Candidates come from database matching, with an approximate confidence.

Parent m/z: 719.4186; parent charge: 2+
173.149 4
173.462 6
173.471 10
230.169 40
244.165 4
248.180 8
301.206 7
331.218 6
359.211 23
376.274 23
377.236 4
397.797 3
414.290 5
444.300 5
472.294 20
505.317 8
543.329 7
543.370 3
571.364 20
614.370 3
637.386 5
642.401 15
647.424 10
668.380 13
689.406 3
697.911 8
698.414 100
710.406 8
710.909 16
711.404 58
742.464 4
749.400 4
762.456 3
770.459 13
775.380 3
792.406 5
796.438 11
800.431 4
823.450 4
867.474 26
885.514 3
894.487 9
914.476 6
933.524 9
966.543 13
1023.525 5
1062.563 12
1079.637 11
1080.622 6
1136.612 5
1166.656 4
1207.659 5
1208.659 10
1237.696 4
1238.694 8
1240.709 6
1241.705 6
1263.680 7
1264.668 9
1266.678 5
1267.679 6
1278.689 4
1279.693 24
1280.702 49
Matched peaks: {"y1 +K[TMT6plex]": 376.274, "y2 +E": 505.317, "y3 +Y": 668.380, "y4 +Q": 796.438, "y5 +A": 867.474, "y6 +V": 966.543, "b1 +[TMT6plex]-E": 359.211, "b2 +L": 472.294, "b3 +V": 571.364, "b4 +A": 642.401, "b5 +Q": 770.459, "b6 +Y": 933.524, "b7 +E": 1062.563, "a1": 331.218, "a2": 444.300, "a3": 543.370, "a5": 742.464, "p-NH3^2": 710.909, "intact tag": 230.169}
Peptide: [TMT6plex]-ELVAQYEK[TMT6plex]
ID confidence: firm, 99%
Other possibilities: none close
Elemental formula: C60[13C]8H110N12[15N]2O19
Precursor error: -3.8 ppm
Matched intensity: 38%
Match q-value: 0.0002
From protein: Elongation factor G, mitochondrial (MEF1, G0SBX5)
Neutral mass: 1436.823 Da
Order taken from the database: none

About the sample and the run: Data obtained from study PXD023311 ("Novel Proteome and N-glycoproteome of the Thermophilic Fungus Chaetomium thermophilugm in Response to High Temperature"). Material from Thermochaetoides thermophila was analysed. Sample details: strain: CGMCC 3.17990; material: mycelium; medium: CCM medium; time: 3 days growth; temperature: 30, 50 and 55 °C mixed in one TMT set; fraction: 14. The digesting enzyme was trypsin. The fragmentation method was HCD, and the measurements were made on Q Exactive Plus.